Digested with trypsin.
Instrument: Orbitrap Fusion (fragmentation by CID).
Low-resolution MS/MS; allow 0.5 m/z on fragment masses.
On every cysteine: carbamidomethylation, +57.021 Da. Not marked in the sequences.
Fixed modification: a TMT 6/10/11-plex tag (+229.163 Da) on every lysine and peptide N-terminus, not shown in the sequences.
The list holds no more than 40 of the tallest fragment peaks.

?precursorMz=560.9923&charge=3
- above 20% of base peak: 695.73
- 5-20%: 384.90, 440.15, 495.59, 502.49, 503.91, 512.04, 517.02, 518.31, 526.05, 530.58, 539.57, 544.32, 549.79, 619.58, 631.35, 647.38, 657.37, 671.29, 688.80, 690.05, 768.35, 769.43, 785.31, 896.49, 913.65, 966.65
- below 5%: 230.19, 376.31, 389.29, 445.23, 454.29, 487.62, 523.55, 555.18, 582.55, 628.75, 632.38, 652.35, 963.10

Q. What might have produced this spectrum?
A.
* NTVLQQHLETLR, probability 0.99

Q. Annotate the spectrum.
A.
384.90: y6(2+)
389.29: y3
445.23: b2
503.91: y8-H2O(2+)
518.31: y4
526.05: b7(2+)
544.32: b3
582.55: b8(2+)
631.35: y5
632.38: y5 13C
657.37: b4
768.35: y6
769.43: y6 13C
785.31: b5
896.49: y7
913.65: b6

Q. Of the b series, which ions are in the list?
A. b2, b3, b4, b5, b6, b7 and b8.

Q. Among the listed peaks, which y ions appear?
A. y3, y4, y5, y6 and y7.

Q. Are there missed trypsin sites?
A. It has none.